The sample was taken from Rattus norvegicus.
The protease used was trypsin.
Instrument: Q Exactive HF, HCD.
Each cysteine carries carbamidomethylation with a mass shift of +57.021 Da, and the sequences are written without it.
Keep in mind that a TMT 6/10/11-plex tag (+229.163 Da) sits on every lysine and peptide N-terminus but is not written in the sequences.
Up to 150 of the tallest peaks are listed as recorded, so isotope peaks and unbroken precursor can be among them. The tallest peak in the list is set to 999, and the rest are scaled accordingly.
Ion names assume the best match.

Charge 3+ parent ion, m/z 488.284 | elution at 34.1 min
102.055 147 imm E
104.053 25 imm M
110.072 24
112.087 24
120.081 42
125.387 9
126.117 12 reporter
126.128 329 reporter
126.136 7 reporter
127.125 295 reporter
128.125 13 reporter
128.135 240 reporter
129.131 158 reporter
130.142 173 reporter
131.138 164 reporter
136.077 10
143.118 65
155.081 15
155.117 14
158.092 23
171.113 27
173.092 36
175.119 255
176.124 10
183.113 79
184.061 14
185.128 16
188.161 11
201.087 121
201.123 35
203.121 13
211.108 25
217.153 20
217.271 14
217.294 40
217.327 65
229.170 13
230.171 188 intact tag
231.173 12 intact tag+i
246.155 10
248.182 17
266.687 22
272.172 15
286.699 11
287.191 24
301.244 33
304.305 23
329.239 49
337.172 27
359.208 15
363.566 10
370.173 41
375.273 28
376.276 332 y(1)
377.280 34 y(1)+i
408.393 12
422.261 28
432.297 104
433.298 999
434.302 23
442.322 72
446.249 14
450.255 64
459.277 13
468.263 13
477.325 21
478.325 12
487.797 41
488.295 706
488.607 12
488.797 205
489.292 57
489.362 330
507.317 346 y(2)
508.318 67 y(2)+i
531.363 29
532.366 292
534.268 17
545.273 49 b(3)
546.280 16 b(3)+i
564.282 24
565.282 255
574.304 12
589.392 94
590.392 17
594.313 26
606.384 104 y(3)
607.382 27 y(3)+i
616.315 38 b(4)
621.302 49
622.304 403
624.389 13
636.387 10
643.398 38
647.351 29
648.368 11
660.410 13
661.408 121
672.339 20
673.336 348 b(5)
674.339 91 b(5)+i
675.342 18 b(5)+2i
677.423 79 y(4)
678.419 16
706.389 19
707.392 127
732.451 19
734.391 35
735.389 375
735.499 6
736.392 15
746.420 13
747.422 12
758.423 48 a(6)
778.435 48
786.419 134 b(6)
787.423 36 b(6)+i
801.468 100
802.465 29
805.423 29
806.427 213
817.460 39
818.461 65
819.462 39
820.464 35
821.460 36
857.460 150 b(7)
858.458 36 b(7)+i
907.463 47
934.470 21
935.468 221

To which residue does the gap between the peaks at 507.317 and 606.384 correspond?
The two peaks differ by 99.067; this matches valine (V), residue mass 99.068.

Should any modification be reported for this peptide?
None to report.

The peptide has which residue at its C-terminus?
Lysine (K)

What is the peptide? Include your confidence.
#1 EGEAGIAVMK - 99%

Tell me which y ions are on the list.
y1, y2, y3 and y4.

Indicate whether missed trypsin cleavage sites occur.
The peptide contains none.

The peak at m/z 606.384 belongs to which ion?
m/z 606.384 is identified as y(3), representing the last 3 residues (VMK), charge 1+.

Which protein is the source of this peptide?
Enoyl-CoA delta isomerase 1, mitochondrial (Eci1, P23965), residues 39 to 48 (shared; other genes: 1).